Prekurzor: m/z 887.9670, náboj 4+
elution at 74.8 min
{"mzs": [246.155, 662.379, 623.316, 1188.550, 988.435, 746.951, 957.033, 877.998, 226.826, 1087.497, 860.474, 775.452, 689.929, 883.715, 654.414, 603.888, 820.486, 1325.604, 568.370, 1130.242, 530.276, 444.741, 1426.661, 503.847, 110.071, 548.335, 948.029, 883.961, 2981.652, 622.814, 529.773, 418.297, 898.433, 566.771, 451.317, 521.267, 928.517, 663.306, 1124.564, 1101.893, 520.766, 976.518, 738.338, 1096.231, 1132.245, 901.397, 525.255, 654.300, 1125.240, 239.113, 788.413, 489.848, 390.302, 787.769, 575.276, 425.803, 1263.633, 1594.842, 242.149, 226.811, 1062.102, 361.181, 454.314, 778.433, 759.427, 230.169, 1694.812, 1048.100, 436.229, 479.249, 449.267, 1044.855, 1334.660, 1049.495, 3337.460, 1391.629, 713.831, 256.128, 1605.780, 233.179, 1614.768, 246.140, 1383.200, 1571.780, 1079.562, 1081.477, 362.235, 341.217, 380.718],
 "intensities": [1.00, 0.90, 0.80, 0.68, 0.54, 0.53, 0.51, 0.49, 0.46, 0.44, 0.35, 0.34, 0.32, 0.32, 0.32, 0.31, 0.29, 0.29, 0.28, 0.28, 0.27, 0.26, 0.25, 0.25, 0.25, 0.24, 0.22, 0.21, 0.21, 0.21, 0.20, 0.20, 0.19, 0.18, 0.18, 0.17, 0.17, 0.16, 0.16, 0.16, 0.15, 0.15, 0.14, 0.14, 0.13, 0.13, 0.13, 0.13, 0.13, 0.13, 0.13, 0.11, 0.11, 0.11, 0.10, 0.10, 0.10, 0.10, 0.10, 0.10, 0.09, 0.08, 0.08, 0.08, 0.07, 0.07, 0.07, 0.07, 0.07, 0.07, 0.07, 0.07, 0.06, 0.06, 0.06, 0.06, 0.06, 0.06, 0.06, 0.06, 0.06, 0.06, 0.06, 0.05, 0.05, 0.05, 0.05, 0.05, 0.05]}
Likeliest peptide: (+304.21)-IK(+304.21)GVEATANFDTGPLTHTVSYDYVDAR (99%)
PTMs: a TMTpro tag on the N-terminus and a TMTpro tag on K2 | Elemental formula: C146[13C]14H248N36[15N]4O50 | Precursor error: -1.6 ppm | Cleavages seen: 23 of 26 | Precursor neutral mass: 3547.839 Da
Peak labels: 246.155 -> y2, 361.181 -> y3, 623.316 -> y5, 738.338 -> y6, 901.397 -> y7, 988.435 -> y8, 1087.497 -> y9, 1188.550 -> y10, 1325.604 -> y11, 663.306 -> y11(2+), 1426.661 -> y12, 713.831 -> y12(2+), 418.297 -> b1, 425.803 -> b2(2+), 454.314 -> b3(2+), 503.847 -> b4(2+), 568.370 -> b5(2+), 603.888 -> b6(2+), 654.414 -> b7(2+), 689.929 -> b8(2+), 746.951 -> b9(2+), 820.486 -> b10(2+), 877.998 -> b11(2+), 928.517 -> b12(2+), 957.033 -> b13(2+), 1062.102 -> b15(2+), 787.769 -> b17(3+), 1594.842 -> b24(2+), 1101.893 -> b25(3+), 654.300 -> y11-18(2+), 948.029 -> b13-18(2+), 390.302 -> a1, 883.715 -> precursor-17(4+), 239.113 -> internal TH, 256.128 -> internal TGP, 110.071 -> imm. H, 883.961 -> precursor-17(4+) iso1

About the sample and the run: enzyme=trypsin. MS used: Orbitrap Fusion Lumos.